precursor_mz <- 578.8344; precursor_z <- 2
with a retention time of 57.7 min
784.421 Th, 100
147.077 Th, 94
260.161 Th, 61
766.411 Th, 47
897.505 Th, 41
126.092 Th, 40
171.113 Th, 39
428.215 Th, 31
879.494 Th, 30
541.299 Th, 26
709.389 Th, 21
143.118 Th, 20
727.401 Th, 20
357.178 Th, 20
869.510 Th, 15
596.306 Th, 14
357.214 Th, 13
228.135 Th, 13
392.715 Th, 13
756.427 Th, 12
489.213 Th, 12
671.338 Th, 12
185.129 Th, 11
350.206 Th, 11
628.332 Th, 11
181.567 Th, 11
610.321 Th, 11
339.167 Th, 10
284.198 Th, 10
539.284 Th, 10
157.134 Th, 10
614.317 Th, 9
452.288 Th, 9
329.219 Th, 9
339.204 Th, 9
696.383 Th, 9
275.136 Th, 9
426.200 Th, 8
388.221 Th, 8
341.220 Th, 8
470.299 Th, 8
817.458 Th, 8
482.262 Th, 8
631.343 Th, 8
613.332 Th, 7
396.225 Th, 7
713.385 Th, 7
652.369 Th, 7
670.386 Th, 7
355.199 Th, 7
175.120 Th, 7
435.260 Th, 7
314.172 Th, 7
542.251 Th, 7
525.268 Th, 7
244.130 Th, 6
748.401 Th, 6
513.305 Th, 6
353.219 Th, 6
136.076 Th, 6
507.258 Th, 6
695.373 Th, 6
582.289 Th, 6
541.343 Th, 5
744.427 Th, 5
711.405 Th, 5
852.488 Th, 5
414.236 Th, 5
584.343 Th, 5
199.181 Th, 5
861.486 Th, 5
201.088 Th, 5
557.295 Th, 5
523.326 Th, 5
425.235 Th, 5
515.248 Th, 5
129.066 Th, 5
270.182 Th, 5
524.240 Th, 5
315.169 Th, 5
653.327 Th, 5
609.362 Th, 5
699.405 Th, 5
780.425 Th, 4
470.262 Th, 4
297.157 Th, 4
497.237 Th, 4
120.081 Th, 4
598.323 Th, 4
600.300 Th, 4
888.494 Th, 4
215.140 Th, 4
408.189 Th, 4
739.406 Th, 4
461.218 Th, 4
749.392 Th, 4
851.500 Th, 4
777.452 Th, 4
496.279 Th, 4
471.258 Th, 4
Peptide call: IAEGK[Acetyl]SVGIIGA (prob. 99%)
PTMs: acetylation on K5
Error: +3.7 ppm
Bonds covered: 8 of 11
Order taken from the database: I1-A2, G4-K5, G11-A12
Peaks accounted for: b8 784.421, y2 147.077, y3 260.161, b8-H2O 766.411, b9 897.505, immonium K(ac)-NH3 126.092, int(GI) 171.113, int(AEGK[Acetyl]) 428.215, b9-H2O 879.494, b5 541.299, b7-H2O 709.389, immonium K(ac) 143.118, b7 727.401, int(EGK[Acetyl]) 357.178, a9 869.510, int(K[Acetyl]SV) 357.214, int(GK[Acetyl]) 228.135, b8++ 392.715, a8 756.427, b2 185.129, b6 628.332, b6-H2O 610.321, int(EGK[Acetyl]-H2O) 339.167, int(GII) 284.198, a2 157.134, int(K[Acetyl]SV-H2O) 339.204, int(GIIG) 341.220, b7-H2O++ 355.199, b3 314.172, int(SVG) 244.130, a5 513.305, int(GK[Acetyl]SV) 414.236, int(AE) 201.088, y2-H2O 129.066, int(VGI) 270.182, int(GK[Acetyl]S) 315.169, a7 699.405, int(GK[Acetyl]S-H2O) 297.157

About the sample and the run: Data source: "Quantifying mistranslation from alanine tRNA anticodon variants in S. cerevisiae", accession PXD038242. Derived from Saccharomyces cerevisiae. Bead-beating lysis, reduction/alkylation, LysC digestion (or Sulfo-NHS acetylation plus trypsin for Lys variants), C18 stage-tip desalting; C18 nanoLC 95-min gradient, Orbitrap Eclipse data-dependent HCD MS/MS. The sample: material: cells; medium: medium lacking leucine and uracil. Cleaved with trypsin. The spectra come from Orbitrap Eclipse, and fragmentation was by HCD.